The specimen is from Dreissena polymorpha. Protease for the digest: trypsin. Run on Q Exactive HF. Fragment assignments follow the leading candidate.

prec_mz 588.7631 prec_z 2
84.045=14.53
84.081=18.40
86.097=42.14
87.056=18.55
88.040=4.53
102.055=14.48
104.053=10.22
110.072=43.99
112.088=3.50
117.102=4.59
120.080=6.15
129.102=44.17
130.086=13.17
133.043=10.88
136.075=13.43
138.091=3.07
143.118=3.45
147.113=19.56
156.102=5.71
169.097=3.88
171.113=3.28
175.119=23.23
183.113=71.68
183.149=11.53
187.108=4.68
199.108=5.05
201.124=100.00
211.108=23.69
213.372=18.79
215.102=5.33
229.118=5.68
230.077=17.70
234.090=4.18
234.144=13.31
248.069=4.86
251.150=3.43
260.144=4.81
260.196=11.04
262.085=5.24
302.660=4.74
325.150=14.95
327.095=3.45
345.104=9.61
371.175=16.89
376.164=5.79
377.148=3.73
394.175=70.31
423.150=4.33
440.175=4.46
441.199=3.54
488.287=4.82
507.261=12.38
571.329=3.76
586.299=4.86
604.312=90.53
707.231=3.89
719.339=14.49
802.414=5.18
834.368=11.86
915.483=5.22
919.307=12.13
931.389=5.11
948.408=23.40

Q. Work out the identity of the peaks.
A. y1 +K 147.113; y2 +S 234.144; y3 +C[Carbamidomethyl] 394.175; y4 +I 507.261; y5 +P 604.312; y5²⁺ 302.660; y6 +D 719.339; y7 +D 834.368; y8 +N 948.408; b2 +EV 229.118; y1-H2O 129.102; y1-NH3 130.086; y3-H2O 376.164; y3-NH3 377.148; y5-H2O 586.299; y8-NH3 931.389; b2-H2O 211.108; b3-H2O 325.150; b4-H2O 440.175; a1 102.055; a2 201.124; int. ND 230.077; int. C[Carbamidomethyl]S 248.069; int. NDD 345.104; int. PIC[Carbamidomethyl] 371.175; int. DDPI 441.199; E-H2O immonium 84.045; K-NH3 immonium 84.081; L/I immonium 86.097; N immonium 87.056; D immonium 88.040; C(cam) immonium 133.043

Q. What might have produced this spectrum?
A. EVNDDPIC[Carbamidomethyl]SK (0.99)

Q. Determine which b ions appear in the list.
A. b2.